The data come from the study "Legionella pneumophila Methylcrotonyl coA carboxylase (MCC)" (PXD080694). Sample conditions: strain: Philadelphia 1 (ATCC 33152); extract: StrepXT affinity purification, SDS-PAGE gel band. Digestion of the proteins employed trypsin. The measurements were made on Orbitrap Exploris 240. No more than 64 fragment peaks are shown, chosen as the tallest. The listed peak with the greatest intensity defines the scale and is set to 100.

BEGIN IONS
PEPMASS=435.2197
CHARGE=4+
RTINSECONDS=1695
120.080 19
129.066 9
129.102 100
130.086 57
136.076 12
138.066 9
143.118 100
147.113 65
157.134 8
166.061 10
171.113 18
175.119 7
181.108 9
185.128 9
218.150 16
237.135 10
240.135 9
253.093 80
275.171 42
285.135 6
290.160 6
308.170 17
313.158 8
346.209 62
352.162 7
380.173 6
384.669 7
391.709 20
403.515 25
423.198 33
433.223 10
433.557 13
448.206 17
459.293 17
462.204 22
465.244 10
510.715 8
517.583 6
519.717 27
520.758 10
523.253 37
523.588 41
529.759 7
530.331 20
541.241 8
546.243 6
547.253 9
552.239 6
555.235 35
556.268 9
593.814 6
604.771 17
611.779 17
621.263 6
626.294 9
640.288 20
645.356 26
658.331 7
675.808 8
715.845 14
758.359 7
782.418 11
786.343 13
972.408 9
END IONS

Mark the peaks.
147.11 -> y1 | 218.15 -> y2 | 275.17 -> y3 | 346.21 -> y4 | 459.29 -> y5 | 530.33 -> y6 | 645.36 -> y7 | 782.42 -> y8 | 391.71 -> y8^2 | 465.24 -> y9^2 | 529.76 -> y10^2 | 593.81 -> y11^2 | 658.33 -> y12^2 | 715.85 -> y13^2 | 523.25 -> y14^3 | 556.27 -> y15^3 | 171.11 -> b2 | 308.17 -> b3 | 423.20 -> b4 | 552.24 -> b5 | 547.25 -> b9^2 | 604.77 -> b10^2 | 403.52 -> b10^3 | 640.29 -> b11^2 | 129.10 -> y1-H2O | 130.09 -> y1-NH3 | 520.76 -> y10-H2O^2 | 290.16 -> b3-H2O | 143.12 -> a2 | 129.07 -> int(AG) | 157.13 -> int(AL-CO) | 185.13 -> int(AL) | 237.14 -> int(VH) | 253.09 -> int(HD) | 285.14 -> int(FH) | 352.16 -> int(VHD) | 120.08 -> imm F | 523.59 -> y14^3 isotope

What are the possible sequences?
AVHDEKEFHDALAGAK
Match probability: 0.99

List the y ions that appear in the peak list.
y1, y2, y3, y4, y5, y6, y7, y8, y9, y10, y11, y12, y13, y14 and y15.